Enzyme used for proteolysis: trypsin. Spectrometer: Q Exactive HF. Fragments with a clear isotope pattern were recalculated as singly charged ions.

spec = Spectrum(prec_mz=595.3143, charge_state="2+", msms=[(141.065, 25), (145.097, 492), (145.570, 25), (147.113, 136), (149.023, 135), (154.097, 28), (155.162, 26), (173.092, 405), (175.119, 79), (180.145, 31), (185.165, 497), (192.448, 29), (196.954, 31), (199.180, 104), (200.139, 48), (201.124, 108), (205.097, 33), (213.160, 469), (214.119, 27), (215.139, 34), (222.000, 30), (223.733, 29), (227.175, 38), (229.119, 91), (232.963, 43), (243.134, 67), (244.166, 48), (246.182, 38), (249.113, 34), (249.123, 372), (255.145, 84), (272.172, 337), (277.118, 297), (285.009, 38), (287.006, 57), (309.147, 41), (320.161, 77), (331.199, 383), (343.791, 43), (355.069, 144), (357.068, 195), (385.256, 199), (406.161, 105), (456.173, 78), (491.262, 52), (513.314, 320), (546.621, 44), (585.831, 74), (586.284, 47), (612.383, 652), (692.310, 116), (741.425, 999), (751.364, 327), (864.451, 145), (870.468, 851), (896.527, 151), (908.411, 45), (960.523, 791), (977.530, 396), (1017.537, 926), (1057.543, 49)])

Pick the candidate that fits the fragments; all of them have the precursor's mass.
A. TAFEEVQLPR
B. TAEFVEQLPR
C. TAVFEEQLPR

A, peptide TAFEEVQLPR.

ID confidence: very high, 99%
Ion assignments:
y1 +R	175.119
y2 +P	272.172
y3 +L	385.256
y4 +Q	513.314
y5 +V	612.383
y6 +E	741.425
y7 +E	870.468
y8 +F	1017.537
b2 +TA	173.092
b3 +F	320.161
y2-NH3	255.145
a2	145.097
internal EV-CO	201.124
internal EV	229.119
internal FE-CO	249.123
internal FE	277.118
internal FEE	406.161